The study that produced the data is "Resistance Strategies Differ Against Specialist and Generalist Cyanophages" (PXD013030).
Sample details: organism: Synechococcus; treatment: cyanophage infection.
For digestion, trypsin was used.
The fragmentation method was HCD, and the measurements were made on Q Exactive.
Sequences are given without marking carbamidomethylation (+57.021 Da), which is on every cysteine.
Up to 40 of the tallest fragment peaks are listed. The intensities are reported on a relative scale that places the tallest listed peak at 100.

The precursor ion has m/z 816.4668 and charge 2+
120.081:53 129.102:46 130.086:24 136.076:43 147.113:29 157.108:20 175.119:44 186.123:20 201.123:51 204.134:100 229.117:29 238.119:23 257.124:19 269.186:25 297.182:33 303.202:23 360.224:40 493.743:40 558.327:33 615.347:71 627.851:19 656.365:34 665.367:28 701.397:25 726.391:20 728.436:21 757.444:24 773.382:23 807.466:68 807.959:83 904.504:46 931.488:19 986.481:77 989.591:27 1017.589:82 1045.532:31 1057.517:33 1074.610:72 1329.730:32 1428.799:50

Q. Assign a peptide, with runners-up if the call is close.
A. RPVGSFLFLGPTGVGK
Confidence: confident

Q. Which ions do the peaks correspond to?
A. {"imm F": 120.081, "y1-H2O": 129.102, "y1-NH3": 130.086, "y1": 147.113, "y2-H2O": 186.123, "y2": 204.134, "y3": 303.202, "y4": 360.224, "y6": 558.327, "y7": 615.347, "b12-H2O++": 627.851, "b13-H2O++": 656.365, "b13++": 665.367, "y8": 728.436, "parent-H2O++": 807.466, "parent-NH3++": 807.959, "b8": 904.504, "a9": 989.591, "b9": 1017.589, "b10": 1074.610, "b13": 1329.730, "b14": 1428.799}

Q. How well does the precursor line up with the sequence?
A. The expected m/z is 816.4670, making the error -0.3 ppm.

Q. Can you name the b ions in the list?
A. b8, b9, b10, b13 and b14.